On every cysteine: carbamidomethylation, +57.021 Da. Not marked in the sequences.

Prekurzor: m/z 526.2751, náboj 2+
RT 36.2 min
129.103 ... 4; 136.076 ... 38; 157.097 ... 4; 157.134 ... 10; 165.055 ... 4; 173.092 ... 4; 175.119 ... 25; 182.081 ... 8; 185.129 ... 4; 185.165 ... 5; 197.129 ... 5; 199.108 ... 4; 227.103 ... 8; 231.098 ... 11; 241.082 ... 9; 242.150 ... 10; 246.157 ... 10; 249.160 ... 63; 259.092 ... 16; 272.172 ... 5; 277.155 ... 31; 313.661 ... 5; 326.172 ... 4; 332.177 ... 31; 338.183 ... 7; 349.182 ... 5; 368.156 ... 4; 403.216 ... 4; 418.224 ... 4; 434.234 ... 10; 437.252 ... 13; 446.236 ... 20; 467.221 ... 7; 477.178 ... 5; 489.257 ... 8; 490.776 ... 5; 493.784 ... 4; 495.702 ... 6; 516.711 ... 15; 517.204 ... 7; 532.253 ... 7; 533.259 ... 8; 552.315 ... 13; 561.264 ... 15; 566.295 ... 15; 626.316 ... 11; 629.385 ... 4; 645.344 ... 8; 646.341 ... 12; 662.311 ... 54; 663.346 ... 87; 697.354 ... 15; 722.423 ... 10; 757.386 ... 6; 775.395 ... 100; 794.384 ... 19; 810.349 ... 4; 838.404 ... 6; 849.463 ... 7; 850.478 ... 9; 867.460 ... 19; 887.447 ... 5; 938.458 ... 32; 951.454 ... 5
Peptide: IYLTDAEAR
Confidence: near certain
Mods: none; Formula: C46H74N12O16; Calculated monoisotopic mass: 1050.5346 Da; Matched intensity: 43%; Backbone bonds with an ion: 7 of 8; Observed mass: 1050.536 Da; Order not fixed by the main ion series: A6-E7
Explained peaks:
129.103 ... 4 = ?; 136.076 ... 38 = imm. Y; 157.097 ... 4 = ?; 157.134 ... 10 = ?; 165.055 ... 4 = ?; 173.092 ... 4 = ?; 175.119 ... 25 = y1; 182.081 ... 8 = ?; 185.129 ... 4 = ?; 185.165 ... 5 = ?; 197.129 ... 5 = ?; 199.108 ... 4 = ?; 227.103 ... 8 = ?; 231.098 ... 11 = ?; 241.082 ... 9 = ?; 242.150 ... 10 = ?; 246.157 ... 10 = y2; 249.160 ... 63 = a2; 259.092 ... 16 = ?; 272.172 ... 5 = ?; 277.155 ... 31 = b2; 313.661 ... 5 = ?; 326.172 ... 4 = ?; 332.177 ... 31 = ?; 338.183 ... 7 = ?; 349.182 ... 5 = ?; 368.156 ... 4 = ?; 403.216 ... 4 = ?; 418.224 ... 4 = ?; 434.234 ... 10 = ?; 437.252 ... 13 = ?; 446.236 ... 20 = y4; 467.221 ... 7 = ?; 477.178 ... 5 = ?; 489.257 ... 8 = ?; 490.776 ... 5 = ?; 493.784 ... 4 = ?; 495.702 ... 6 = ?; 516.711 ... 15 = ?; 517.204 ... 7 = ?; 532.253 ... 7 = ?; 533.259 ... 8 = ?; 552.315 ... 13 = ?; 561.264 ... 15 = y5; 566.295 ... 15 = ?; 626.316 ... 11 = ?; 629.385 ... 4 = ?; 645.344 ... 8 = ?; 646.341 ... 12 = ?; 662.311 ... 54 = y6; 663.346 ... 87 = ?; 697.354 ... 15 = ?; 722.423 ... 10 = ?; 757.386 ... 6 = y7-H2O; 775.395 ... 100 = y7; 794.384 ... 19 = ?; 810.349 ... 4 = ?; 838.404 ... 6 = ?; 849.463 ... 7 = ?; 850.478 ... 9 = ?; 867.460 ... 19 = ?; 887.447 ... 5 = ?; 938.458 ... 32 = y8; 951.454 ... 5 = ?
Probably co-isolated: EEMPEVYR [z=2] - b2 259.092, y2 338.183, y3 437.252, y4 566.295, y5 663.346, y6 794.384

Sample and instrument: The sample was obtained from Moorella thermoacetica ATCC 39073. The enzyme used for digestion was trypsin. Setup: Orbitrap Fusion Lumos, HCD.